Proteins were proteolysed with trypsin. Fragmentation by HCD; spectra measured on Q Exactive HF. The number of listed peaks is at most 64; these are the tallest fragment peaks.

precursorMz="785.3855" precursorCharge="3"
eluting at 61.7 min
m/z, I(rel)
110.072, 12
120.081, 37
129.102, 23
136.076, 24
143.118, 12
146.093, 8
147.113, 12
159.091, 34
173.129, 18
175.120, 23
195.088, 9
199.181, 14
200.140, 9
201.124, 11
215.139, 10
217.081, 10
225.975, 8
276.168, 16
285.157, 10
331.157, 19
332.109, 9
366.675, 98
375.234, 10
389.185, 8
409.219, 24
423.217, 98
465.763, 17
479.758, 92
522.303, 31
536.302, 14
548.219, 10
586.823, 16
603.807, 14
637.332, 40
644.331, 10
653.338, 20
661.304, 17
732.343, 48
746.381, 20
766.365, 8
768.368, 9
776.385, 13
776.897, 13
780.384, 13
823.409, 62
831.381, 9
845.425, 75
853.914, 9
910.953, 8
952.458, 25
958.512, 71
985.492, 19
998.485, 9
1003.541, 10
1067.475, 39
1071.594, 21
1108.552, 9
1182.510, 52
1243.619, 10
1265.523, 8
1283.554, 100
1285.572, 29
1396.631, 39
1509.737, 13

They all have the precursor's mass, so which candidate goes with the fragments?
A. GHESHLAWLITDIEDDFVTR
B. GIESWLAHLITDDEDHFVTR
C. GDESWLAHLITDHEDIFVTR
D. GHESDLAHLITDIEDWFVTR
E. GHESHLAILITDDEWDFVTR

The answer is E.

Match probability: 99%
What each peak is:
y_1+: 175.12
y_2+: 276.17
y_3+: 375.23
y_4+: 522.30
y_5+: 637.33
y_6+: 823.41
y_7+: 952.46
y_8+: 1067.48
y_9+: 1182.51
y_10+: 1283.55
y_11+: 1396.63
y_12+: 1509.74
b_2+: 195.09
b_5+: 548.22
b_6+: 661.30
b_6++: 331.16
b_7+: 732.34
b_7++: 366.68
b_8+: 845.43
b_8++: 423.22
b_9+: 958.51
b_9++: 479.76
b_10+: 1071.59
b_10++: 536.30
b_11++: 586.82
b_12++: 644.33
b_14++: 766.37
int. VT-CO: 173.13
int. VT: 201.12
int. IT: 215.14
int. ES: 217.08
int. TDD: 332.11
int. SHLA: 409.22
Imm-H: 110.07
Imm-F: 120.08
Imm-W: 159.09